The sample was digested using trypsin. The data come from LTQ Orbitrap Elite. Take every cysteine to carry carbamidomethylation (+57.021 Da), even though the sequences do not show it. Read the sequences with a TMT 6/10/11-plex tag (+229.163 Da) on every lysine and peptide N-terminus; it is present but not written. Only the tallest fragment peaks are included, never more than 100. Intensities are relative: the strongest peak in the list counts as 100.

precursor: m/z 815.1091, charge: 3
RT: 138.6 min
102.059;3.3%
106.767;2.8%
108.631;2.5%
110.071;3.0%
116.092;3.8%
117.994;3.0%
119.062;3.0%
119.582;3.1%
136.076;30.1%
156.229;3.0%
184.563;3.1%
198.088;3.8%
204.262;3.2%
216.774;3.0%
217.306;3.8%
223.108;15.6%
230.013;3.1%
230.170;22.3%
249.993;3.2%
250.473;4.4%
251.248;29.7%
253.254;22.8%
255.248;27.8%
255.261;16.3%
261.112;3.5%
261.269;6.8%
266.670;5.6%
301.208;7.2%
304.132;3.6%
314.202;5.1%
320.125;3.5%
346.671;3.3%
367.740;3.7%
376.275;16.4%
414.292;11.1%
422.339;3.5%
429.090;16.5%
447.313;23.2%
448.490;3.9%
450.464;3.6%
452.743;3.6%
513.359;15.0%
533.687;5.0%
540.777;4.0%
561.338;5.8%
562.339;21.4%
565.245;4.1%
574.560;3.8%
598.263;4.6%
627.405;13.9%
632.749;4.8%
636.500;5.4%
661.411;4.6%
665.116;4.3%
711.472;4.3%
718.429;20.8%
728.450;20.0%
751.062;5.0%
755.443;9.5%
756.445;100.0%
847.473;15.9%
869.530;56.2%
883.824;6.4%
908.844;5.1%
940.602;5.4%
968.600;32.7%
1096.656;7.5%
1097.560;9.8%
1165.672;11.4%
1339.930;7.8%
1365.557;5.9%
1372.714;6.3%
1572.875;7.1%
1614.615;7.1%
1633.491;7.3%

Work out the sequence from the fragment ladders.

The 3+ precursor at m/z 815.1091 corresponds to a neutral mass of 2442.305 Da.

y series from the C-terminal end, starting value H2O + H+ (19.018):
y1 376.275: +357.257 = K(+229.16)
y2 447.313: +71.038 = A
y3 562.339: +115.026 = D
y4 661.411: +99.072 = V
y5 718.429: +57.018 = G
y6 847.473: +129.044 = E
y8 1097.560: +250.087 = tentatively S + Y, order unknown
How far from the last y ion to MH+? 1345.75 = an unassigned stretch

Take a proton (1.007) as the start and read the b series from the N-terminus:
b1 301.208: +300.201 = A with the terminal +229.16
b2 414.292: +113.084 = L/I
b3 513.359: +99.067 = V
b(n) 627.405: +114.046 = a gap consistent with N, or G + G
b(n) 756.445: +129.040 = E
b(n) 869.530: +113.085 = L/I
b(n) 968.600: +99.070 = V
b(n) 1096.656: +128.056 = Q

b 1096.656 plus y 1097.560 differs from the neutral mass plus two protons by 250.10 = tentatively S + Y, order unknown

From these steps alone: ALV{114.046}ELVQ{250.10}{250.087}EGVDAK. Any L could be I.

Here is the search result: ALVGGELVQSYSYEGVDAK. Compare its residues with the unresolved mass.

GG weighs 114.043, for the gap of 114.046.
SY weighs 250.095, for the gap of 250.10.
SY weighs 250.095, for the gap of 250.087.
The peptide's calculated mass is 2442.305 Da.

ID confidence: 0.99
Ions assigned:
136.076,imm Y
230.170,intact tag
301.208,b(1)
376.275,y(1)
414.292,b(2)
447.313,y(2)
513.359,b(3)
540.777,y(8)-NH3++
562.339,y(3)
627.405,b(5)
661.411,y(4)
718.429,y(5)
728.450,a(6)
756.445,b(6)
847.473,y(6)
869.530,b(7)
940.602,a(8)
968.600,b(8)
1096.656,b(9)
1097.560,y(8)
1165.672,b(10)-H2O